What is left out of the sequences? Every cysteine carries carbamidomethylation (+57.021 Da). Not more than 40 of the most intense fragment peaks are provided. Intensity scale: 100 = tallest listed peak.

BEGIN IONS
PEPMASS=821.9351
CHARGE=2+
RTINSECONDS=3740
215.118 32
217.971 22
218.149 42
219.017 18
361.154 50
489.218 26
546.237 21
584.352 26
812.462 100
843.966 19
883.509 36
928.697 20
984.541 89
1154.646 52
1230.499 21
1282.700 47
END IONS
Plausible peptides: {"K(+72.02)CQGITAPIEAQVR": "low"}
Observed mass: 1641.856 Da
Peak assignments: 361.154 = b2, 489.218 = b3, 546.237 = b4, 812.462 = y7, 883.509 = y8, 984.541 = y9, 1154.646 = y11, 1282.700 = y12

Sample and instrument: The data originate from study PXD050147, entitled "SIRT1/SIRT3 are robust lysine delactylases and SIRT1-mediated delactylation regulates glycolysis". The biological material was derived from Homo sapiens. Sample conditions: strain: HepG2; material: cells; health: hepatoblastoma; genotype: SIRT1 knockout; extract: lysine lactylation peptide enrichment (pan anti-Kla). enzyme=trypsin. The mass spectrometer used was Q Exactive HF, with HCD as the fragmentation method.